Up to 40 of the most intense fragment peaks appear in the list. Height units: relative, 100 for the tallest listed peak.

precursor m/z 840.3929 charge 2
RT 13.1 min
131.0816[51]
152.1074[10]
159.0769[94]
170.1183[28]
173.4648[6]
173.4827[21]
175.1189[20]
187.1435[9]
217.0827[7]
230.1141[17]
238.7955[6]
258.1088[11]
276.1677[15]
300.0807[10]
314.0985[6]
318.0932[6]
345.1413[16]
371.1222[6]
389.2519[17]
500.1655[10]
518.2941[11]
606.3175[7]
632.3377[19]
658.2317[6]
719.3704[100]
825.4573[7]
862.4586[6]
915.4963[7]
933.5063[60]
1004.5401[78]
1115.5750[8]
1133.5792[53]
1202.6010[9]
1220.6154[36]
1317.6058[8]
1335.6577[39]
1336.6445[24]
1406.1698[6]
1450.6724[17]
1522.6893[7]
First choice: SAADDSEAK(+86.04)SNELTR
Assignment confidence: high, 90%
Modified residues: hydroxyisobutyrylation on K9
Calculated mass: 1678.7646 Da
Share of listed intensity explained: 76%
Bond coverage: 13 of 14
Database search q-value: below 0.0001
Protein's organism: Mus musculus
Precursor neutral mass: 1678.771 Da
Fragment ions: 175.1189 y1 +R; 276.1677 y2 +T; 389.2519 y3 +L; 518.2941 y4 +E; 632.3377 y5 +N; 719.3704 y6 +S; 933.5063 y7 +K(+86.04); 1004.5401 y8 +A; 1133.5792 y9 +E; 1220.6154 y10 +S; 1450.6724 y12 +DD; 159.0769 b2 +SA; 230.1141 b3 +A; 345.1413 b4 +D; 915.4963 y7-H2O; 1115.5750 y9-H2O; 1202.6010 y10-H2O; 658.2317 b7-H2O; 131.0816 a2; 217.0827 int SE; 258.1088 int AAD; 300.0807 int DDS-H2O; 318.0932 int DDS

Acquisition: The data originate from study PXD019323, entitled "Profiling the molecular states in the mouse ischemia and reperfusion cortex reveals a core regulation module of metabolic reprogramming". The origin of the sample is Mus musculus. The protein sample was treated with trypsin for digestion. Acquisition: HCD on Q Exactive Plus.